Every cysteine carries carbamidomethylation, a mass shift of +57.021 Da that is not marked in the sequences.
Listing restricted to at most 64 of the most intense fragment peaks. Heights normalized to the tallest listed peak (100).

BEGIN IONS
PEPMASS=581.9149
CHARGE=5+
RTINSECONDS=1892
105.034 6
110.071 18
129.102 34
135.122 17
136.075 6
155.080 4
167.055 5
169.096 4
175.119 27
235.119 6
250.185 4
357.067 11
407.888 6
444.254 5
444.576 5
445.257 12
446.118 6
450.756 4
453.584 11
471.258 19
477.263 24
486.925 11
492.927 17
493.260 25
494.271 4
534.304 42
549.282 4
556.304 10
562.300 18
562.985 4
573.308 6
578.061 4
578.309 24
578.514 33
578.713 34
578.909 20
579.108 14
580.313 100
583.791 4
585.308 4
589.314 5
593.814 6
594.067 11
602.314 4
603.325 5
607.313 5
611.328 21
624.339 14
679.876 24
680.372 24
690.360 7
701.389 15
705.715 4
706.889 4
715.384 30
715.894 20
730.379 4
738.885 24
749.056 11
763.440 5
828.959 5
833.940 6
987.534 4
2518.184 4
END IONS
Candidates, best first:
1. KGREVYRHFGKAPGTPHSHTKPYVR (prob. 0.90)
PTMs: none; Formula: C131H201N43O33; Intensity explained: 59%; Cleavages seen: 11 of 24; Species: Homo sapiens; Measured neutral mass: 2904.538 Da
Identified fragments: 175.119 (y1), 534.304 (y4), 763.440 (y6), 450.756 (y7 2+), 987.534 (y8), 494.271 (y8 2+), 611.328 (y10 2+), 407.888 (y10 3+), 690.360 (y12 2+), 738.885 (y13 2+), 492.927 (y13 3+), 578.309 (y16 3+), 445.257 (b7 2+), 679.876 (b11 2+), 453.584 (b11 3+), 715.384 (b12 2+), 477.263 (b12 3+), 562.300 (b15 3+), 602.314 (y10-H2O 2+), 730.379 (y13-NH3 2+), 169.096 (b2-NH3), 607.313 (b10-NH3 2+), 706.889 (b12-NH3 2+), 833.940 (b15-H2O 2+), 578.514 (precursor-NH3 5+), 155.080 (int PG), 235.119 (int PH), 110.071 (imm. H), 136.075 (imm. Y), 493.260 (y13 3+ M+1), 578.713 (precursor-NH3 5+ M+1), 578.909 (precursor-NH3 5+ M+2), 579.108 (precursor-NH3 5+ M+3), 680.372 (b11 2+ M+1)

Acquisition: The sample analysed here came from Homo sapiens. Protease: trypsin. Spectra were acquired by HCD fragmentation.